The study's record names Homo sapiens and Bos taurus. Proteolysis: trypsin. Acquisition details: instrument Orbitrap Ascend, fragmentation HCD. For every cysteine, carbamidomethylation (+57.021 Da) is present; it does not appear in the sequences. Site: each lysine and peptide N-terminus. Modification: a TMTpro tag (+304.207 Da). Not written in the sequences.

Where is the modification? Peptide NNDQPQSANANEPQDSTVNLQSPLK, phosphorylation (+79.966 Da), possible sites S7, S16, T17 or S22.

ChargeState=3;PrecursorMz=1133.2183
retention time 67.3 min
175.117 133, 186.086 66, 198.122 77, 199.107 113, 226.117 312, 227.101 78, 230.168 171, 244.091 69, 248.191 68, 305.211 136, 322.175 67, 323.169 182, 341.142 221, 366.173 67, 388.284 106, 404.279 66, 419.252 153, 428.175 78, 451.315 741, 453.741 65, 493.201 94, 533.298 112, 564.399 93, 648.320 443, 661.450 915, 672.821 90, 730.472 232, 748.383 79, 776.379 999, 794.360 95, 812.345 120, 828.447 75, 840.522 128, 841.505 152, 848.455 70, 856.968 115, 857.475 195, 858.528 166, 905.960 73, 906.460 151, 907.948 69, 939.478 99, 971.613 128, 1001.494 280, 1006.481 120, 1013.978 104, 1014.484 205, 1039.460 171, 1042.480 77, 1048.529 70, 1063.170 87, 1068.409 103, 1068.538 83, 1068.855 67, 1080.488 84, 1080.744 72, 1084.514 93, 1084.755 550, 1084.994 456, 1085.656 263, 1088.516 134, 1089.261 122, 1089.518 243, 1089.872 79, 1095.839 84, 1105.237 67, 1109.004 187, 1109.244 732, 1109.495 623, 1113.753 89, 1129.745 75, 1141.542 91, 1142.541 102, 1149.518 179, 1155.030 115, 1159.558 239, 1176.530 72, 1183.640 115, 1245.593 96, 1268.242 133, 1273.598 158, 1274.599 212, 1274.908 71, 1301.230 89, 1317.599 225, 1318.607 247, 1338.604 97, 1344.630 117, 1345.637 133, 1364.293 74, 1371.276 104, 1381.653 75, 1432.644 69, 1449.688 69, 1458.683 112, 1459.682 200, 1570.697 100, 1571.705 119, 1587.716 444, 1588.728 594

The peptide is NNDQPQSANANEPQDSTVNLQS[Phospho]PLK; the site is S22. Judged by y4 at 828.447 and y7 at 1183.640, the fit is to S22 and not to T17. y4 at 828.447 and y7 at 1183.640 can be explained by S22 but not by S16. Ion evidence (b8 at 1159.558, b9 at 1273.598 and b12 at 1587.716) fits S22, not S7.

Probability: 99%
Labelled peaks:
305.211: whole tag
341.142: int DQP
419.252: b1
428.175: int PQDS
451.315: y1
533.298: b2
564.399: y2
648.320: b3
661.450: y3
730.472: y4-H3PO4
748.383: a4
776.379: b4
828.447: y4
856.968: y13-H3PO4++
857.475: y13-H3PO4++ iso1
858.528: y5-H3PO4
905.960: y13++
906.460: y13++ iso1
939.478: y5-NH3
971.613: y6-H3PO4
1001.494: b6
1085.656: y7-H3PO4
1088.516: b7
1141.542: b8-H2O
1142.541: b8-NH3
1159.558: b8
1183.640: y7
1273.598: b9
1274.599: b9 iso1
1344.630: b10
1345.637: b10 iso1
1458.683: b11
1570.697: b12-NH3
1571.705: b12-NH3 iso1
1587.716: b12
1588.728: b12 iso1